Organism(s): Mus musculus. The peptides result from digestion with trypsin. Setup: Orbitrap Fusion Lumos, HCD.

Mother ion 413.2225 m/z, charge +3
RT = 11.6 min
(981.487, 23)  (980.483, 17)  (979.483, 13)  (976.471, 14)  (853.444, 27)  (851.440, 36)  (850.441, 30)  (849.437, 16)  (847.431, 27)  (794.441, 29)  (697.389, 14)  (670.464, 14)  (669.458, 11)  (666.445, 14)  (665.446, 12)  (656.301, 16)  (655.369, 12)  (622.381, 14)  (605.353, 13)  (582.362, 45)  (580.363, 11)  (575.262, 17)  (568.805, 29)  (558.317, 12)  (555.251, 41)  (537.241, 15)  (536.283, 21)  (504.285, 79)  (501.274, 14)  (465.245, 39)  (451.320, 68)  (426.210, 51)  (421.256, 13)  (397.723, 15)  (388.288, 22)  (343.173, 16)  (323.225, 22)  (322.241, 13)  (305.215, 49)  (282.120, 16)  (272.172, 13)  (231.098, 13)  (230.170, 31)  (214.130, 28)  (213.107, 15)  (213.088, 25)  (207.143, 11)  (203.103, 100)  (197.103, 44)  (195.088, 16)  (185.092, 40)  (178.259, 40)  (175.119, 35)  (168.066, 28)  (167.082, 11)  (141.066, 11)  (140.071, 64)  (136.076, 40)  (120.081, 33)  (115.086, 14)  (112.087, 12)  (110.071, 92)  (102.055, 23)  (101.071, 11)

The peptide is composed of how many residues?
8 residues long.

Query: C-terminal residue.
Lysine (K).

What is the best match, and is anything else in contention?
- TEGRPDMK[TMTpro], 99%

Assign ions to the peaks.
203.103 -> a2+; 504.285 -> y6++; 451.320 -> y1+; 426.210 -> b4-H2O+; 305.215 -> tag ion; 582.362 -> y2+; 568.805 -> y7++; 794.441 -> y4+; 213.088 -> b2-H2O+; 102.055 -> imm(E); 656.301 -> b6+; 343.173 -> int. EGR; 397.723 -> y4++; 697.389 -> y3+; 231.098 -> b2+; 112.087 -> imm(R-NH3)

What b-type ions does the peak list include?
b2 and b6.

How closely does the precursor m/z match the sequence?
The calculated m/z is 413.2225, so the error is 0.0 ppm.